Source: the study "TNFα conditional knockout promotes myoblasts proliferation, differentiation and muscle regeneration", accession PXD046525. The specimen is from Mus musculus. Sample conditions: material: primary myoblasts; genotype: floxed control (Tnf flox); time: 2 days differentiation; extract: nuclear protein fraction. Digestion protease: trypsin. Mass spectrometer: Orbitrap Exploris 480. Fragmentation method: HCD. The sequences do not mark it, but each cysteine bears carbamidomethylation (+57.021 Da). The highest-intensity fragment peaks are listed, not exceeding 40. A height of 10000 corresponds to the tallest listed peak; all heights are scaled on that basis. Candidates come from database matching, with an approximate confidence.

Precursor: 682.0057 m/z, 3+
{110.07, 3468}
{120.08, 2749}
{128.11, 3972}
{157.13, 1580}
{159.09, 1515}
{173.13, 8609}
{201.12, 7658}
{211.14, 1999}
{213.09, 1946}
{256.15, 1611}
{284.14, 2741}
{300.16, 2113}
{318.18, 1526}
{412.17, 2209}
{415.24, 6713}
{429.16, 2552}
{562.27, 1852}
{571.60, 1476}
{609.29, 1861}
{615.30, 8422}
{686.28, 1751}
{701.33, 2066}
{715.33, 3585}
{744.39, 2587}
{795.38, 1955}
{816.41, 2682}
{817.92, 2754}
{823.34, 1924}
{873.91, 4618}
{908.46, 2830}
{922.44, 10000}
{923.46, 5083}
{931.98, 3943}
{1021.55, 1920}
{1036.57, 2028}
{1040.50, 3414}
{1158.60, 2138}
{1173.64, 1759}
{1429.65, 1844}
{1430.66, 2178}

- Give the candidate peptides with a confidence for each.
  VTPDTDWAHLLQDHPWL - 99%

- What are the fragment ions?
  y2 318.18, y3 415.24, y6 795.38, y7 908.46, y8 1021.55, y9 1158.60, y13^2 816.41, y14^2 873.91, y15^2 922.44, y15^3 615.30, b2 201.12, a2 173.13, internal PD 213.09, internal PW-CO 256.15, internal PW 284.14, internal PDTD 429.16, internal PDTDWA 686.28, immonium H 110.07, immonium W 159.09